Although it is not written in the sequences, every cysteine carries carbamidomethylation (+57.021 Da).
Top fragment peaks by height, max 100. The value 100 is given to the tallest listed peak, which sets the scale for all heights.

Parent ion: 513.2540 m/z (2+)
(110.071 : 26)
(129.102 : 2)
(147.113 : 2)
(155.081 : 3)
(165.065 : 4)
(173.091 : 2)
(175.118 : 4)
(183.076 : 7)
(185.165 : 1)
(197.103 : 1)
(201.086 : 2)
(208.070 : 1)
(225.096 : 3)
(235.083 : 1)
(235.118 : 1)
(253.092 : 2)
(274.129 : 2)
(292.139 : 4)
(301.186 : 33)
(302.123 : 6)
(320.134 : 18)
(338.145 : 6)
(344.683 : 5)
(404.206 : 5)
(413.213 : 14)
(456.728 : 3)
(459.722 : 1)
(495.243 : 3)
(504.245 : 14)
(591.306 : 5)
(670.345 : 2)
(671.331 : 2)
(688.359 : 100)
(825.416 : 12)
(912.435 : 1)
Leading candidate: [Acetyl]-ASHPSVTER
Estimated confidence: 0.99
PTMs: acetylation on the N-terminus | Elemental formula: C42H68N14O16 | Calculated monoisotopic mass: 1024.4938 Da | Error: -0.3 ppm | Intensity explained: 77% | Bonds covered: 5 of 8 | Organism: Homo sapiens | Measured neutral mass: 1024.493 Da
Fragment annotation:
688.359: y(6)
110.071: imm(H)
320.134: b(3)-H2O
504.245: precursor-H2O++
413.213: y(7)++
825.416: y(7)
183.076: b(2)-H2O
338.145: b(3)
591.306: y(5)
404.206: y(7)-H2O++
344.683: y(6)++
175.118: y(1)
456.728: y(8)++
225.096: int SH
671.331: y(6)-NH3
173.091: a(2)
670.345: y(6)-H2O
201.086: b(2)
235.118: int HP
197.103: int SH-CO

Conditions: In terms of species, the sample is from Homo sapiens. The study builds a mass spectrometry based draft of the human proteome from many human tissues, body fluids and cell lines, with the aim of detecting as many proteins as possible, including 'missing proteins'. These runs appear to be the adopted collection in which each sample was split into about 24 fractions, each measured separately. The protease used was trypsin. For these spectra the fragmentation method was HCD.